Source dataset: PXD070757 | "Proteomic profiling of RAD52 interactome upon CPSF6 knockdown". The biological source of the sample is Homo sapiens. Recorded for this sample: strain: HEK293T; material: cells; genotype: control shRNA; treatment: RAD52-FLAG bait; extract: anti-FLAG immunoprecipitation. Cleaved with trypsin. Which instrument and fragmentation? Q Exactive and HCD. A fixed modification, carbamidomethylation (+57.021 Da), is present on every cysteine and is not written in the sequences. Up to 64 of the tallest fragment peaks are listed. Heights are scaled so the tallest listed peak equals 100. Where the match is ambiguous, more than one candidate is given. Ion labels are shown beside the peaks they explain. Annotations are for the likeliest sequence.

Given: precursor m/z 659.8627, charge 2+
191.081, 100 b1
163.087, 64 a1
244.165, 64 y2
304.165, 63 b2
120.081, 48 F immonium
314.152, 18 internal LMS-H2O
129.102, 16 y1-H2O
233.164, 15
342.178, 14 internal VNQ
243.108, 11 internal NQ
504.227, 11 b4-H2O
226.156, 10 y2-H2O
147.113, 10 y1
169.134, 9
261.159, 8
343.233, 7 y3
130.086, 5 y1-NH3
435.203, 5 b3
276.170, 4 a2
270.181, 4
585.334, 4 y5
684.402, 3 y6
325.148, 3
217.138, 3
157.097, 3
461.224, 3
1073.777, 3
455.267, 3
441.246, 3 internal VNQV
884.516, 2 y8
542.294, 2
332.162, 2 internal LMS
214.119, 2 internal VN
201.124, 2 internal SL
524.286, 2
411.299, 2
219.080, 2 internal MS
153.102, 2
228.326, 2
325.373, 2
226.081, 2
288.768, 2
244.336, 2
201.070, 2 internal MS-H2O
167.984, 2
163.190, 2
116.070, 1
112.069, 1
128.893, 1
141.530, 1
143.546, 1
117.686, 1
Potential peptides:
  [+43.0058]-FLMSLVNQVPK: highly likely
Modifications: carbamylation on the N-terminus
Explained intensity: 85%
Bonds covered: 8 of 10
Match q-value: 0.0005
Protein: Eukaryotic translation initiation factor 3 subunit F (EIF3F, O00303)
Residues: 307-317
Protein's organism: Homo sapiens
Order not shown by the fragments: S4-L5, N7-Q8